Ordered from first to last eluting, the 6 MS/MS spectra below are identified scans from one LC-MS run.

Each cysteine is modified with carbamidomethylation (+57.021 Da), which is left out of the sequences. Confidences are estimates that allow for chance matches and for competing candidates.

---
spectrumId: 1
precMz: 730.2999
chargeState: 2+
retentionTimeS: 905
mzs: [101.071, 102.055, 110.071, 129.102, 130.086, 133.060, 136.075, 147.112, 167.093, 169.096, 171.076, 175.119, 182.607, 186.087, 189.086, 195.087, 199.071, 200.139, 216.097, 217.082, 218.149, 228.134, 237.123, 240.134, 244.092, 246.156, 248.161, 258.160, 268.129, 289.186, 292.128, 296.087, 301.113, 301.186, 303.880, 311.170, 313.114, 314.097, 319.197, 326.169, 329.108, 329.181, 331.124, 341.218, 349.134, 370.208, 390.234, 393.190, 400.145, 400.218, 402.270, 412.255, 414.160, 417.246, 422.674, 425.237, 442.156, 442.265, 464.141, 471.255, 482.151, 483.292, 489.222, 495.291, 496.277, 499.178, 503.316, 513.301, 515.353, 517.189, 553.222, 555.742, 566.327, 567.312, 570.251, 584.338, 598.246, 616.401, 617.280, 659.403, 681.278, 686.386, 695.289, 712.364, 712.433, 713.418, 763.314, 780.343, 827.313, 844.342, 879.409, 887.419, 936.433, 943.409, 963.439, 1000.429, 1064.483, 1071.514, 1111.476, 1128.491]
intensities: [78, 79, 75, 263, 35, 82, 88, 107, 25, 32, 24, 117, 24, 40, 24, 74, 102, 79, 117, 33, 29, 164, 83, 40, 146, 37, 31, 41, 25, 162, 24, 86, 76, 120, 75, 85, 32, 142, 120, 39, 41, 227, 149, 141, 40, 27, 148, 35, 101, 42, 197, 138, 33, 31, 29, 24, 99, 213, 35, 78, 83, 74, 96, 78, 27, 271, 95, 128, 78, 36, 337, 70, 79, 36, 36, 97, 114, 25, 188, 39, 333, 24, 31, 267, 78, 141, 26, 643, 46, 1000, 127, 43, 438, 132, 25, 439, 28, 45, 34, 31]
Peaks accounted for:
- 101.071: imm(Q)
- 102.055: a1
- 136.075: imm(Y)
- 175.119: y1
- 189.086: a2
- 199.071: b2-H2O
- 217.082: b2
- 246.156: y2
- 301.113: internal DQG
- 313.114: internal SDQ-H2O
- 314.097: b3-H2O
- 331.124: internal SDQ
- 393.190: y3
- 414.160: y6-NH3++
- 422.674: y6++
- 442.156: b4-H2O
- 489.222: y4-CH4SO
- 499.178: b5-H2O
- 517.189: b5
- 553.222: y4
- 598.246: b6-H2O
- 617.280: y5-CH4SO
- 681.278: y5
- 780.343: y6-CH4SO
- 827.313: y6-NH3
- 844.342: y6
- 879.409: y7-CH4SO
- 936.433: y8-CH4SO
- 943.409: y7
- 1000.429: y8
- 1128.491: y9
Matches:
1. ESDQGVYQCM(+15.99)AR: 0.99
Formula: C57H90N18O23S2; Intensity explained: 50%; Protein: Probable oxidoreductase PXDNL (PXDNL, A1KZ92); Location: 297-308; Taxon: Homo sapiens; Observed mass: 1458.585 Da; Residues the ladder does not order: E1-S2

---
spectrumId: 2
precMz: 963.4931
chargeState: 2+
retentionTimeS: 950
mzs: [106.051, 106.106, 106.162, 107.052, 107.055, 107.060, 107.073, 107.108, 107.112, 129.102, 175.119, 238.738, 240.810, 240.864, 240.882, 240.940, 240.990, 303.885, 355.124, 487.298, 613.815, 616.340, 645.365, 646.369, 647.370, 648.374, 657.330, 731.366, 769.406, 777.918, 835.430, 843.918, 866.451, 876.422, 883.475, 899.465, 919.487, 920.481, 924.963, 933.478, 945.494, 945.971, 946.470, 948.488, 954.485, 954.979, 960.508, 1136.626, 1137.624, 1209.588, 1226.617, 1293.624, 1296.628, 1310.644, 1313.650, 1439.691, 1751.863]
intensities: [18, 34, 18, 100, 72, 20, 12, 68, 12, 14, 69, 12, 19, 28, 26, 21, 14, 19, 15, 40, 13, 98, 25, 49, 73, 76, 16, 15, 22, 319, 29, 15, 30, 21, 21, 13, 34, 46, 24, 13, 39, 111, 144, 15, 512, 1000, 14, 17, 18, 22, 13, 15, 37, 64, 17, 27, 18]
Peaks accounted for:
- 175.119: y1
- 355.124: b3-NH3
- 487.298: y5
- 613.815: y11++
- 616.340: y6
- 657.330: y12++
- 731.366: y7
- 769.406: y14-NH3++
- 777.918: y14++
- 835.430: y15++
- 899.465: y16++
- 954.485: precursor-H2O++
- 954.979: precursor-NH3++
- 1209.588: y11-NH3
- 1226.617: y11
- 1293.624: b11-NH3
- 1296.628: y12-NH3
- 1310.644: b11
- 1313.650: y12
- 1439.691: b12
- 1751.863: b16
Matches:
1. QQDLKSPNQRDEIAGAR: 0.99
Formula: C78H132N28O29; Intensity explained: 65%; Protein: Catenin alpha-3 (CTNNA3, Q9UI47); Location: 192-208; Taxon: Homo sapiens; Observed mass: 1924.972 Da; Residues the ladder does not order: L4-K5, P7-R10, I13-A16

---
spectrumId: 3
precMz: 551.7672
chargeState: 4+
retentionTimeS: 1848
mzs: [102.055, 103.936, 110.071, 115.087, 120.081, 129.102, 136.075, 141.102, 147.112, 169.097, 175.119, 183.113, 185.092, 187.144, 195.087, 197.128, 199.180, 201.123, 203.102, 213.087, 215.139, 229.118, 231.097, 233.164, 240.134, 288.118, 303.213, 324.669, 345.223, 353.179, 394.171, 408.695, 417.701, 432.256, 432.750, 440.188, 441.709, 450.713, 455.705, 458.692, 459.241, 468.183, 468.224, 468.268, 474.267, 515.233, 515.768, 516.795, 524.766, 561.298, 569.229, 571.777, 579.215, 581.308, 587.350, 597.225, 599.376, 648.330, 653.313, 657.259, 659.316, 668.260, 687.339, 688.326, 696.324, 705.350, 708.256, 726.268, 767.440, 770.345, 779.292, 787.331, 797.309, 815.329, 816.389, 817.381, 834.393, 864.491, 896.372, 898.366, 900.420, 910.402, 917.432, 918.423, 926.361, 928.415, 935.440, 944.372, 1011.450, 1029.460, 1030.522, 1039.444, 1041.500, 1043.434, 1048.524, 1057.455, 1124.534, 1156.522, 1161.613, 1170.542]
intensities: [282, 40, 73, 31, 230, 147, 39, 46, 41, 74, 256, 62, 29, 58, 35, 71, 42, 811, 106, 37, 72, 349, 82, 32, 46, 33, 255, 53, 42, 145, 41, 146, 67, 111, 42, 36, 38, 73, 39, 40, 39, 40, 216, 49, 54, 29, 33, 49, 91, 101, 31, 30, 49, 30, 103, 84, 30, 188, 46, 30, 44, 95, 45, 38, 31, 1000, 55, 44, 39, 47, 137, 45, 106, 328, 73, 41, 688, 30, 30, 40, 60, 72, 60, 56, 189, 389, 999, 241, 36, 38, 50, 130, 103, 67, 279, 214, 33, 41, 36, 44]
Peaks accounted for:
- 102.055: imm(E)
- 110.071: imm(H)
- 120.081: imm(F)
- 175.119: y1
- 187.144: internal LT-CO
- 195.087: internal GH
- 197.128: internal LT-H2O
- 201.123: a2
- 203.102: internal TE-CO
- 213.087: internal TE-H2O
- 215.139: internal LT
- 229.118: b2
- 231.097: internal TE
- 288.118: internal EGT
- 303.213: y2
- 324.669: y5++
- 353.179: y6++
- 408.695: y7-H2O++
- 417.701: y7++
- 432.256: y3
- 468.224: y8++
- 524.766: y9++
- 561.298: y4
- 581.308: y10++
- 648.330: y5
- 659.316: y18+++
- 687.339: y6-H2O
- 688.326: y6-NH3
- 705.350: y6
- 816.389: y7-H2O
- 834.393: y7
- 896.372: b9
- 917.432: y8-H2O
- 918.423: y8-NH3
- 935.440: y8
- 1030.522: y9-H2O
- 1043.434: b10
- 1048.524: y9
- 1156.522: b11
- 1161.613: y10
Matches:
1. VEGTDGHEAFLLTEGSEEKR: 0.99
Formula: C93H146N26O36; Intensity explained: 63%; Protein: Mitofusin-2 (MFN2, O95140); Location: 136-155; Taxon: Homo sapiens; Observed mass: 2203.040 Da; Residues the ladder does not order: V1-E2, G3-A9

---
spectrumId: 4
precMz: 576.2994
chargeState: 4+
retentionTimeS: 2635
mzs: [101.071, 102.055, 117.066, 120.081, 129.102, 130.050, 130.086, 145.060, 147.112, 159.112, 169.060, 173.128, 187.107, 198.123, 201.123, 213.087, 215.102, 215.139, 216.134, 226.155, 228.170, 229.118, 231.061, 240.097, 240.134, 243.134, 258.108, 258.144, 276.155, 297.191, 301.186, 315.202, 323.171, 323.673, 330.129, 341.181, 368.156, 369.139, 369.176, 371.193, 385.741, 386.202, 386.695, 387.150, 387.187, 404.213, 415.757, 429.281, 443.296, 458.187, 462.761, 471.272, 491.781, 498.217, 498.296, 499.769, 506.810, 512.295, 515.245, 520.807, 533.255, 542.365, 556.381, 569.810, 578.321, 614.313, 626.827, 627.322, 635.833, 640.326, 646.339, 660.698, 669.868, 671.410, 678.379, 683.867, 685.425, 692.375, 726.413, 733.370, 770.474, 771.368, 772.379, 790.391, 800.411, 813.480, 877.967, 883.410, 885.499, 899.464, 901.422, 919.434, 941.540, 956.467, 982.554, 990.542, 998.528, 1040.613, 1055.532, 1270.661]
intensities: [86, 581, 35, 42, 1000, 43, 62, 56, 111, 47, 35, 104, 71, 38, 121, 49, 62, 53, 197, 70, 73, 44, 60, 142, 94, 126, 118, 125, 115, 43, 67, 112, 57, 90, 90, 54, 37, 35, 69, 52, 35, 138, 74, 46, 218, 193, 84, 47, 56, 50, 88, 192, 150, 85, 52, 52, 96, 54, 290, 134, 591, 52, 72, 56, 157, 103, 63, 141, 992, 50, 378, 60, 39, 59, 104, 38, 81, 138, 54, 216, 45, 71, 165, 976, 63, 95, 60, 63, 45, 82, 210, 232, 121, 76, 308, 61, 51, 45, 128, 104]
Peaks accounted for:
- 101.071: imm(Q)
- 102.055: imm(E)
- 117.066: internal GS-CO
- 129.102: y1-H2O
- 130.086: y1-NH3
- 145.060: internal GS
- 147.112: y1
- 173.128: internal SL-CO
- 187.107: internal VD-CO
- 198.123: b2-H2O
- 201.123: internal SL
- 215.102: internal VD
- 215.139: internal LE-CO
- 216.134: b2
- 228.170: internal KV
- 229.118: internal DL
- 231.061: internal DD
- 240.097: internal EQ-H2O
- 243.134: internal LE
- 258.108: internal EQ
- 258.144: y2-H2O
- 276.155: y2
- 297.191: b3-H2O
- 315.202: b3
- 323.673: y5++
- 330.129: internal VDD
- 369.139: internal EQE-H2O
- 371.193: internal LEQ
- 386.202: y3-H2O
- 386.695: y7-H2O++
- 387.150: internal EQE
- 387.187: y3-NH3
- 404.213: y3
- 443.296: b4
- 458.187: internal QVDD
- 462.761: b8-NH3++
- 471.272: b8++
- 512.295: b9-NH3++
- 515.245: y4-H2O
- 520.807: b9++
- 533.255: y4
- 556.381: b5
- 569.810: b10-NH3++
- 578.321: b10++
- 626.827: b11-H2O++
- 627.322: b11-NH3++
- 635.833: b11++
- 646.339: y5
- 683.867: b12-NH3++
- 685.425: b6
- 692.375: b12++
- 733.370: y6
- 772.379: y7-H2O
- 790.391: y7
- 813.480: b7
- 901.422: y8-H2O
- 919.434: y8
- 941.540: b8
- 1040.613: b9
- 1270.661: b11
Matches:
1. SKVKLEQQVDDLEGSLEQEK: 0.99
Formula: C97H164N26O38; Intensity explained: 78%; Protein: Myosin-6 (MYH6, P13533); Location: 1025-1044; Taxon: Homo sapiens; Observed mass: 2301.168 Da; Residues the ladder does not order: S1-K2

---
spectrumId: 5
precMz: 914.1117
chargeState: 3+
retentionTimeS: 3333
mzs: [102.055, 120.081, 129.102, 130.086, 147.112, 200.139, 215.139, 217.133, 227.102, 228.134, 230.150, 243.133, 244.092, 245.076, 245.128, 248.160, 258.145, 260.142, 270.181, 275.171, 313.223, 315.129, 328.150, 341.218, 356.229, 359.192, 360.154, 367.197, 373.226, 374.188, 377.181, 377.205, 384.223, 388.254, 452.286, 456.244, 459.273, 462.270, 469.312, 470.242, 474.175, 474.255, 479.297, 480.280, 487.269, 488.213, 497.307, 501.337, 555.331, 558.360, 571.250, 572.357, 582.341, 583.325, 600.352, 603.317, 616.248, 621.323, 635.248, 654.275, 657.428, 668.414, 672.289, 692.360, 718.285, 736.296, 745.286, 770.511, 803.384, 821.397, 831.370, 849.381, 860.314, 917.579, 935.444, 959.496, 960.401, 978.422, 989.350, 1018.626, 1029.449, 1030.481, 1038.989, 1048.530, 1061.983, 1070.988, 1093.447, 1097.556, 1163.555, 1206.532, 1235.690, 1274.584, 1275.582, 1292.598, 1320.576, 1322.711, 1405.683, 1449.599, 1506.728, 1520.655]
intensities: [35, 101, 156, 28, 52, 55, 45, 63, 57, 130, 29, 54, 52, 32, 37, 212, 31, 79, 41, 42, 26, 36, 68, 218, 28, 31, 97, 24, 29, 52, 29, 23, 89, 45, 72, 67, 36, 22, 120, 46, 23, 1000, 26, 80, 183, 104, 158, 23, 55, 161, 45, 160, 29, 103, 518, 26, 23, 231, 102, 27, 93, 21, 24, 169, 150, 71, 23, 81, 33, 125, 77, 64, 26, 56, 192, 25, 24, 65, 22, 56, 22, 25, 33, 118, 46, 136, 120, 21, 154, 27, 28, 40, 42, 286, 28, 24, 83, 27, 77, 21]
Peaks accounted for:
- 102.055: imm(E)
- 120.081: imm(F)
- 129.102: y1-H2O
- 130.086: y1-NH3
- 147.112: y1
- 200.139: internal NL-CO
- 215.139: internal TI
- 217.133: internal PF-CO
- 227.102: internal PE
- 228.134: internal NL
- 230.150: y2-H2O
- 243.133: internal IE
- 244.092: internal DQ
- 245.076: internal ED
- 245.128: internal PF
- 248.160: y2
- 260.142: b2
- 315.129: internal NEA
- 328.150: internal PET
- 341.218: internal NLI
- 356.229: internal KNL
- 359.192: y3-H2O
- 360.154: internal PFD
- 374.188: b3
- 377.205: y3
- 456.244: y4-H2O
- 459.273: a4
- 469.312: internal KNLI
- 470.242: b4-NH3
- 474.255: y4
- 487.269: b4
- 488.213: internal PFDQ
- 572.357: a5
- 582.341: b5-H2O
- 583.325: b5-NH3
- 600.352: b5
- 603.317: y5-H2O
- 621.323: y5
- 635.248: internal PFDQM(+15.99)
- 692.360: y6
- 736.296: internal PFDQM(+15.99)T
- 803.384: y7-H2O
- 821.397: y7
- 935.444: y8
- 959.496: b8
- 1038.989: y18-CH4SO++
- 1048.530: y9
- 1061.983: y18-H2O++
- 1070.988: y18++
- 1163.555: y10
- 1274.584: y11-H2O
- 1275.582: y11-NH3
- 1292.598: y11
- 1405.683: y12
- 1506.728: y13
Matches:
1. MKNLIPFDQM(+15.99)TIEDLNEAFPETK: 0.99
Formula: C121H190N28O40S2; Intensity explained: 74%; Protein: ATP synthase peripheral stalk subunit d, mitochondrial (ATP5PD, O75947); Location: 122-144; Taxon: Homo sapiens; Observed mass: 2739.313 Da; Residues the ladder does not order: M1-K2, P6-D8, Q9-M10

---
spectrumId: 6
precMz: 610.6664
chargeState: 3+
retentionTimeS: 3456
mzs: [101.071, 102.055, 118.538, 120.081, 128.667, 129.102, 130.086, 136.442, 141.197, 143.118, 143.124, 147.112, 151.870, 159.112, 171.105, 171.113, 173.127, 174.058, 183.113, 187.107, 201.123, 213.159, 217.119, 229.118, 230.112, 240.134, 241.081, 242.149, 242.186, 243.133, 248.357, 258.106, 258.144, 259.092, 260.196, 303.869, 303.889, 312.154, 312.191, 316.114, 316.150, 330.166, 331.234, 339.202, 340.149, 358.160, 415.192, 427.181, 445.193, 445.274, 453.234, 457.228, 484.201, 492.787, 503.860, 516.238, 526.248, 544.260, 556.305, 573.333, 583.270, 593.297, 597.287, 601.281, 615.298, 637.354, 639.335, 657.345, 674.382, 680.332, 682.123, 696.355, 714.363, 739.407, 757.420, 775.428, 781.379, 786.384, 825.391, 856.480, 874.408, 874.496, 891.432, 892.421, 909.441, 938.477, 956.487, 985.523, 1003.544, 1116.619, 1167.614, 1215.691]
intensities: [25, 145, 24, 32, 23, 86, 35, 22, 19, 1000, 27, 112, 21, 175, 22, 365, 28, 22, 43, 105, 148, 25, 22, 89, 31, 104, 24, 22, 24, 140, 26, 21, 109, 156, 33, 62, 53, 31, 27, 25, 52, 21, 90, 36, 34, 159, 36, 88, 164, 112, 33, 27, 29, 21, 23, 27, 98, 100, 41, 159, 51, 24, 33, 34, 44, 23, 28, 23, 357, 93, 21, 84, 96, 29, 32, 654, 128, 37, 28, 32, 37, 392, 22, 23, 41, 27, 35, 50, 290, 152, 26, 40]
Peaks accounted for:
- 101.071: imm(Q)
- 102.055: imm(E)
- 129.102: y1-H2O
- 130.086: y1-NH3
- 143.118: a2
- 147.112: y1
- 159.112: internal SV-CO
- 171.113: b2
- 173.127: internal IS-CO
- 183.113: internal IS-H2O
- 187.107: internal SV
- 201.123: internal IS
- 213.159: internal VI
- 229.118: internal VE
- 230.112: internal TQ
- 240.134: b3-H2O
- 241.081: internal EE-H2O
- 242.186: y2-H2O
- 243.133: internal IE
- 258.144: b3
- 259.092: internal EE
- 260.196: y2
- 312.154: internal EVT-H2O
- 316.150: internal SVE
- 330.166: internal EVT
- 331.234: y3
- 339.202: b4-H2O
- 340.149: internal VEE-H2O
- 358.160: internal VEE
- 415.192: internal TQNA
- 445.193: internal SVEE
- 445.274: y4
- 457.228: internal VEEV
- 556.305: y5-NH3
- 573.333: y5
- 597.287: b6-H2O
- 615.298: b6
- 674.382: y6
- 696.355: b7-H2O
- 714.363: b7
- 757.420: y7-H2O
- 775.428: y7
- 856.480: y8-H2O
- 874.496: y8
- 938.477: b9-H2O
- 956.487: b9
- 985.523: y9-H2O
- 1003.544: y9
- 1116.619: y10
- 1215.691: y11
Matches:
1. GISVEEVIEVTTQNALK: 0.99
Formula: C79H136N20O29; Intensity explained: 80%; Protein: Deoxyribonuclease TATDN3 (TATDN3, Q17R31); Location: 247-263; Taxon: Homo sapiens; Observed mass: 1828.977 Da; Residues the ladder does not order: G1-I2, V4-E6

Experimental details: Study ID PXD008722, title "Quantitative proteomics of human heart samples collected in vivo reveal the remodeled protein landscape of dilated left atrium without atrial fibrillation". Organism(s): Homo sapiens. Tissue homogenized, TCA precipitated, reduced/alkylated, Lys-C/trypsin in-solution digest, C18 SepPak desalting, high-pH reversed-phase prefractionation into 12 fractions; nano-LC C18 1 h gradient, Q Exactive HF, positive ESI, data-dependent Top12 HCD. The sample: material: right atrium biopsy; clinical group: mitral valve regurgitation; fraction: 3. Digestion protease: trypsin. Ions fragmented via HCD.